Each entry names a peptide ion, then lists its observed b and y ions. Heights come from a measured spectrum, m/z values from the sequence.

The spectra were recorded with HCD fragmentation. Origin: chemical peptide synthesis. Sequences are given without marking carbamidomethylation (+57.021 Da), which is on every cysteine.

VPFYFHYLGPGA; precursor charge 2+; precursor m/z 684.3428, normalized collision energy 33
147.076 4 y2
197.128 27 b2
244.129 100 y3
301.151 69 y4
344.197 8 b3
396.197 7 b6^2
414.235 9 y5
477.729 5 b7^2
507.260 3 b4
562.782 3 b9^2
577.298 10 y6
634.809 36 y11^2
654.329 4 b5
714.357 11 y7
791.388 15 b6
861.425 11 y8
954.451 16 b7
1024.489 23 y9
1067.535 11 b8
1124.556 13 b9
1171.557 24 y10
1268.610 6 y11

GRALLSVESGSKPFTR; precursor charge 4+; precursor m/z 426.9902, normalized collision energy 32
175.119 12 y1
214.130 2 b2
256.171 1 b5^2
260.648 4 y4^2
276.167 5 y2
285.167 7 b3
293.828 2 y8^3
299.687 1 b6^2
324.695 6 y5^2
368.211 4 y6^2
396.722 19 y7^2
398.251 27 b4
423.235 8 y3
440.238 50 y8^2
504.759 39 y9^2
511.335 19 b5
520.288 100 y4
554.293 8 y10^2
597.809 8 y11^2
598.367 42 b6
648.383 8 y5
697.436 14 b7
735.415 7 y6
792.436 11 y7
826.478 2 b8
879.468 9 y8
1008.511 5 y9

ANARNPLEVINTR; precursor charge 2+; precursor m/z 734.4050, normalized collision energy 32
175.119 44 y1
186.087 19 b2
257.124 6 b3
276.167 12 y2
390.210 11 y3
413.226 36 b4
433.728 11 b8^2
471.274 5 y8^2
483.262 8 b9^2
503.294 10 y4
527.268 32 b5
602.362 45 y5
606.346 9 y10^2
641.865 11 y11^2
698.886 4 y12^2
731.405 17 y6
737.405 6 b7
844.489 6 y7
866.448 56 b8
941.541 100 y8
965.516 36 b9
1055.584 47 y9
1078.600 29 b10
1192.643 18 b11
1293.691 11 b12

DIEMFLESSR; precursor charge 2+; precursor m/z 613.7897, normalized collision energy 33
175.119 25 y1
229.118 69 b2
296.158 3 y5^2
349.183 33 y3
358.161 59 b3
369.693 3 y6^2
478.226 44 y4
489.201 8 b4
556.276 3 y9^2
591.310 62 y5
738.378 100 y6
869.419 68 y7
998.461 84 y8

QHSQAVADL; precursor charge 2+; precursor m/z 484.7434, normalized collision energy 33
132.102 100 y1
241.111 11 b4^2
247.129 82 y2
266.125 25 b2
276.630 7 b5^2
318.166 7 y3
326.164 7 b6^2
353.157 14 b3
481.215 21 b4
552.253 79 b5
651.321 43 b6
722.358 18 b7

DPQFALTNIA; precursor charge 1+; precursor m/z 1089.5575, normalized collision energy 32
203.139 1 y2
213.087 3 b2
341.146 36 b3
418.230 2 y4
488.214 46 b4
559.251 100 b5
672.335 55 b6
773.383 23 b7
887.426 12 b8
1000.510 10 b9

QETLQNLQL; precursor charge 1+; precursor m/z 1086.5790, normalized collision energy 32
258.108 79 b2
260.160 36 y2
359.156 100 b3
373.245 4 y3
472.240 70 b4
487.287 7 y4
600.299 54 b5
615.346 18 y5
714.342 43 b6
827.426 33 b7
955.484 9 b8

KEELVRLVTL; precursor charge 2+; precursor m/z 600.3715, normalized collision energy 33
132.102 10 y1
233.150 33 y2
258.145 11 b2
378.224 11 b6^2
387.187 7 b3
434.766 14 b7^2
484.300 30 b8^2
500.271 4 b4
534.824 19 b9^2
599.340 4 b5
601.403 20 y5
700.472 32 y6
755.441 6 b6
813.556 35 y7
868.525 7 b7
942.598 89 y8
967.594 17 b8
1068.641 2 b9
1071.641 100 y9

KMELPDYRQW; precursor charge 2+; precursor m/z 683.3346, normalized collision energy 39
205.097 2 y1
260.143 7 b2
333.156 4 y2
389.185 9 b3
432.704 2 y6^2
489.257 4 y3
502.269 5 b4
652.320 100 y4
714.349 2 b6
767.347 6 y5
864.400 45 y6
977.484 13 y7
1106.526 15 y8
1237.567 12 y9

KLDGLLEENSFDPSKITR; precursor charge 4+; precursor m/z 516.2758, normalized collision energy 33
175.119 13 y1
242.186 4 b2
259.176 1 y4^2
276.167 12 y2
302.692 3 y5^2
320.705 2 b6^2
351.219 92 y6^2
357.213 8 b3
385.226 1 b7^2
389.251 18 y3
408.732 30 y7^2
414.235 10 b4
482.267 23 y8^2
517.346 7 y4
525.783 53 y9^2
527.319 100 b5
582.804 53 y10^2
604.378 12 y5
640.403 48 b6
647.325 30 y11^2
701.430 86 y6
711.847 18 y12^2
768.389 2 y13^2
769.445 19 b7
816.457 18 y7
898.488 5 b8
963.526 7 y8
1050.558 4 y9

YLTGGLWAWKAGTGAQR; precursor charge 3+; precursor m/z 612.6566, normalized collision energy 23
277.155 15 b2
378.202 2 b3
394.722 1 y8^2
487.762 1 y9^2
523.281 3 y10^2
589.305 2 y6
616.320 5 y11^2
660.342 3 y7
672.862 2 y12^2
701.373 4 y13^2
729.884 17 y14^2
780.408 100 y15^2
788.437 1 y8
836.950 7 y16^2

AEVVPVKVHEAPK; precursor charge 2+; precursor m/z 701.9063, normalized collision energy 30
147.113 3 y1
201.087 39 b2
244.166 22 y2
300.155 79 b3
315.203 7 y3
399.224 11 b4
444.245 2 y4
502.798 47 y9^2
552.332 16 y10^2
581.304 8 y5
601.866 8 y11^2
680.373 6 y6
808.468 8 y7
822.508 1 b8
907.536 3 y8
959.567 3 b9
1004.589 100 y9
1088.610 3 b10
1103.657 7 y10
1159.647 10 b11
1202.726 3 y11

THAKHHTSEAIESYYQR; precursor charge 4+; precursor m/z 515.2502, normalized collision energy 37
175.119 27 y1
233.624 5 y3^2
239.114 62 b2
303.178 32 y2
310.151 13 b3
315.156 3 y4^2
356.686 3 b6^2
367.513 2 b10^3
407.209 5 b7^2
438.246 3 b4
450.725 5 b8^2
466.241 100 y3
477.232 3 b13^3
515.247 26 b9^2
550.765 84 b10^2
575.305 3 b5
607.307 18 b11^2
629.304 34 y4
671.829 6 b12^2
712.364 4 b6
715.345 3 b13^2
716.336 67 y5
813.411 2 b7
845.379 25 y6
1100.523 4 b10